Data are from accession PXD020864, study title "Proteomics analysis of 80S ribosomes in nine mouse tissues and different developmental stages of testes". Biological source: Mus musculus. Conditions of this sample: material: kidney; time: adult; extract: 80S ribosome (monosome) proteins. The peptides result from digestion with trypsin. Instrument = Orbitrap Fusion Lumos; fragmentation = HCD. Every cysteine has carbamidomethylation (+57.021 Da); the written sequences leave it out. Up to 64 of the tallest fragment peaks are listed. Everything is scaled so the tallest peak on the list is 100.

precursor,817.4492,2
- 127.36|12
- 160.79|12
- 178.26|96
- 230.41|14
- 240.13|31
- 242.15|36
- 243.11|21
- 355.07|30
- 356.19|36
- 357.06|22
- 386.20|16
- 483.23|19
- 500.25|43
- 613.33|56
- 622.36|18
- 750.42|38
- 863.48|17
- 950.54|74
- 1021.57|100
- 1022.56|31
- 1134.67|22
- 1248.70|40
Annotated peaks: y5 (622.36), y6 +Q (750.42), y7 +I (863.48), y8 +S (950.54), y9 +A (1021.57), y10 +L (1134.67), y11 +N (1248.70), b3 +(+43.01)-TIQ (386.20), b4 +N (500.25), b5 +L (613.33), b2-H2O (240.13), b4-NH3 (483.23), IQ internal (242.15), QN internal (243.11)
Best candidate: (+43.01)-TIQNLASIQSFQIK
Match confidence: 90%
Modifications: carbamylation on the N-terminus
Molecular formula: C72H120N20O23
Precursor error: +0.2 ppm
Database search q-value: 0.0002
Protein match: Glycine N-acyltransferase (Glyat, Q91XE0)
Location: 114-127
Taxon: Mus musculus
Order taken from the database: T1-Q3, S10-K14